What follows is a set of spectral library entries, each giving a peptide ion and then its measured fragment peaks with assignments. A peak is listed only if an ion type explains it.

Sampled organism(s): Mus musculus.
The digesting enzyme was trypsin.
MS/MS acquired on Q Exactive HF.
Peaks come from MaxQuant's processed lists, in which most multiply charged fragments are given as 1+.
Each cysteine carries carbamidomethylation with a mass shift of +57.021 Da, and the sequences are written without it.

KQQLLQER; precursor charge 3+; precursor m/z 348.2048
	101.072: 110 Q immonium
	102.056: 40 E immonium
	112.087: 49 R-NH3 immonium
	158.093: 171 y1-NH3
	175.119: 589 y1
	239.151: 55 b2-H2O
	240.135: 92 b2-NH3
	242.150: 100 internal-QL
	257.125: 80 internal-QQ
	257.161: 120 b2
	286.151: 45 y2-H2O
	304.162: 254 y2
	367.209: 77 b3-H2O
	368.194: 122 b3-NH3
	370.210: 95 internal-QQL
	385.220: 318 b3
	414.210: 122 y3-H2O
	415.195: 305 y3-NH3
	432.221: 999 y3
	470.309: 67 a4
	480.294: 49 b4-H2O
	481.278: 120 b4-NH3
	498.304: 341 b4
	545.306: 185 y4
Match confidence: 0.99

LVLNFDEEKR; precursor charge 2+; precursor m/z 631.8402
	102.055: 51 E immonium
	120.081: 461 F immonium
	158.092: 67 y1-NH3
	175.119: 356 y1
	185.165: 999 a2
	213.160: 620 b2
	228.135: 59 internal-LN
	303.214: 174 y2
	676.326: 84 y5
	823.394: 49 y6
	937.437: 165 y7
	1033.495: 42 y8-NH3
	1050.518: 246 y8
Match confidence: 0.99

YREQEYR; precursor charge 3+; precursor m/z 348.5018
	101.072: 35 Q immonium
	102.056: 157 E immonium
	112.088: 55 R-NH3 immonium
	136.076: 999 Y immonium
	157.109: 85 y1-H2O
	158.093: 100 y1-NH3
	175.119: 389 y1
	303.146: 216 b2-NH3
	320.173: 103 b2
	321.157: 47 y2-NH3
	338.183: 463 y2
	449.215: 142 b3
	467.226: 121 y3
	560.247: 69 b4-NH3
	577.275: 48 b4
	578.258: 68 y4-NH3
	689.290: 59 b5-NH3
	880.430: 53 y6
Match confidence: 0.99